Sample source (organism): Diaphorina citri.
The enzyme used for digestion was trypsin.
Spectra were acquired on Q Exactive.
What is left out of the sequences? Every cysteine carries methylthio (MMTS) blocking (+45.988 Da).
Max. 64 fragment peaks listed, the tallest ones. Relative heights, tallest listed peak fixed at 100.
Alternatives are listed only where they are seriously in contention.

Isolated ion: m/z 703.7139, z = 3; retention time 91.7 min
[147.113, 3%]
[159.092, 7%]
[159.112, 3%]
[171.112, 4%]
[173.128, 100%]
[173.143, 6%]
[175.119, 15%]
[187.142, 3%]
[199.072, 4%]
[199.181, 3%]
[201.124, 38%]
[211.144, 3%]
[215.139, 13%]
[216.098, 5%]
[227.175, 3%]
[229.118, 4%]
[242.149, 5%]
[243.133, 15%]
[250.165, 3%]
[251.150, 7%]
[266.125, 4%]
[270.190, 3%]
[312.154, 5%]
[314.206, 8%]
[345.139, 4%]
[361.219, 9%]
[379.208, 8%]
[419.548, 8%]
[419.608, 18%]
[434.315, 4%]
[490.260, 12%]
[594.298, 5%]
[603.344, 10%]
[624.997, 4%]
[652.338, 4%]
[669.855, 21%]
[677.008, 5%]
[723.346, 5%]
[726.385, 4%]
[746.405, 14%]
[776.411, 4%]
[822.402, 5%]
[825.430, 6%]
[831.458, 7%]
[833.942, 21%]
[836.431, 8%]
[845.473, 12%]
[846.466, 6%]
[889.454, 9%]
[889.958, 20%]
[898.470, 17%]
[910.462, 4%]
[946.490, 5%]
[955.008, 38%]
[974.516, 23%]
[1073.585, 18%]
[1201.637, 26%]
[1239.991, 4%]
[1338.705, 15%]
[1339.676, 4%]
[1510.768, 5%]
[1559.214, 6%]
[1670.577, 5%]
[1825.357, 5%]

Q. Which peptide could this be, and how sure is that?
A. SLLESQLHQVEVE[Methyl]LESVR (90%)

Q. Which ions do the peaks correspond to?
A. y1 (175.119), y3 (361.219), y4 (490.260), y5 (603.344), y6 (746.405), y7 (845.473), y8 (974.516), y9 (1073.585), y10 (1201.637), y11 (1338.705), y11++ (669.855), y14++ (833.942), y15++ (898.470), y16++ (955.008), b2 (201.124), b3 (314.206), y14-NH3++ (825.430), y15-H2O++ (889.454), y15-NH3++ (889.958), y16-NH3++ (946.490), a2 (173.128), LL-CO internal (199.181), LE-CO internal (215.139), SQ internal (216.098), LL internal (227.175), VE internal (229.118), QL internal (242.149), LE internal (243.133), LH internal (251.150), HQ internal (266.125), ESQ internal (345.139), QLH internal (379.208)

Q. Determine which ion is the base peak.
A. Peak at m/z 173.128, assigned a2: the first 2 residues (SL), charge 1+, minus CO.